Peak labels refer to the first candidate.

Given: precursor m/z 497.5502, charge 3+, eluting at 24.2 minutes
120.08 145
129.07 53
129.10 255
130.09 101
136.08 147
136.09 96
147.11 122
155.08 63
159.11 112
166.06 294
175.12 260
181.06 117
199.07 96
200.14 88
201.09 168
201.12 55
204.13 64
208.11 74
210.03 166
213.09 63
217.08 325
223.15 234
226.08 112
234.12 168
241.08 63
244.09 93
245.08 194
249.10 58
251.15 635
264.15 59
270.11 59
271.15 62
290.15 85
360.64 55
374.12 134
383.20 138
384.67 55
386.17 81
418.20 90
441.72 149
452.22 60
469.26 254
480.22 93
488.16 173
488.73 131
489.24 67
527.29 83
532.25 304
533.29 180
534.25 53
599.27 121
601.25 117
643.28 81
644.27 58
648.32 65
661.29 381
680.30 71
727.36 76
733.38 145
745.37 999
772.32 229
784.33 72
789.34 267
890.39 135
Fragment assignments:
- y5, 661.29
- a2, 217.08
- y4, 532.25
- y6, 789.34
- y1, 175.12
- y6-17, 772.32
- b2, 245.08
- b4, 488.16
- y7, 890.39
- b3, 374.12
- b5, 601.25
- y3, 418.20
- y2, 290.15
- y6-18^2, 386.17
- y5-18, 643.28
- y5-17, 644.27
Assignment: DEENLTQENQDR
Posterior probability: 0.99
Modified residues: none
Theoretical neutral mass: 1489.6281 Da
Error: +0.5 ppm
Matched intensity: 30%
Cleavages seen: 10 of 11
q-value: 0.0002
Taxon: Homo sapiens
Termini: one end was not made by the enzyme
Order not fixed by the main ion series: D1-E2

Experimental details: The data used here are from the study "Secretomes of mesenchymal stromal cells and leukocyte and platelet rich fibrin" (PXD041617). The sample originates from Homo sapiens. Conditioned media (48 h supplement-free culture or L-PRF), 3 kDa ultrafiltration, BCA assay, 10 µg protein trypsin digested; 0.5 µg peptides on Ultimate 3000 nano-LC with Orbitrap Exploris 480, label-free quantitation. Recorded for this sample: material: L-PRF conditioned medium; extract: conditioned medium, 3 kDa ultrafiltration. Protease for the digest: trypsin. The fragmentation method was HCD.